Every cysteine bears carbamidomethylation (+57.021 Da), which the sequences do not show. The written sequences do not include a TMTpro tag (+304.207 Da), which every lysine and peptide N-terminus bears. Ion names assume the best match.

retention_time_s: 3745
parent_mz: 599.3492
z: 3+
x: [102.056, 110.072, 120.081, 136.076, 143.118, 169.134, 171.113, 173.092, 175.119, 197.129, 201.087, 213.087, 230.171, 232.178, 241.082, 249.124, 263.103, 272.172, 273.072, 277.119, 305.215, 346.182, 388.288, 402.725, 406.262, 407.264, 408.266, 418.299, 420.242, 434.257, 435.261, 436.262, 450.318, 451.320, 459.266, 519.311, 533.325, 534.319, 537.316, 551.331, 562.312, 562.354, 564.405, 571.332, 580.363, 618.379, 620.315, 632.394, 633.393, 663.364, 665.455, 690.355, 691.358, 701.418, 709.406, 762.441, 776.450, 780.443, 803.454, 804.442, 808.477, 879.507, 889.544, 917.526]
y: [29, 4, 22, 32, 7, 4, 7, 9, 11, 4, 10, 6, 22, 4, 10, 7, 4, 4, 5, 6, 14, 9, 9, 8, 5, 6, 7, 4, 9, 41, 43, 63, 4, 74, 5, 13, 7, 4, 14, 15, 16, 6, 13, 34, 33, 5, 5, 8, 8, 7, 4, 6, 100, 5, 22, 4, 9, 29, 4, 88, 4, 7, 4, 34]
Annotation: {"691.36": "b3+", "804.44": "b4+", "451.32": "y1+", "434.26": "b1+", "917.53": "b5+", "580.36": "y2+", "102.06": "imm E", "780.44": "y4+", "709.41": "y3+", "562.31": "b2+", "305.22": "cleaved tag", "201.09": "internal AE", "173.09": "internal AE-CO", "776.45": "a4+", "663.36": "a3+", "143.12": "internal VA-CO", "171.11": "internal VA", "879.51": "y5+", "562.35": "y2-H2O+", "406.26": "a1+", "534.32": "a2+"}
Likeliest peptide: EQELLVAEEK
Estimated confidence: very strong, 99%
Also possible: none found
Modified residues: only the fixed ones | Share of listed intensity explained: 54% | Bonds covered: 9 of 9 | Precursor neutral mass: 1795.026 Da

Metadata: In terms of species, the sample is from Arabidopsis thaliana. Recorded for this sample: material: seedlings; medium: MS solid medium. Digestion: trypsin. The instrument was Q Exactive HF, and the fragmentation method was HCD.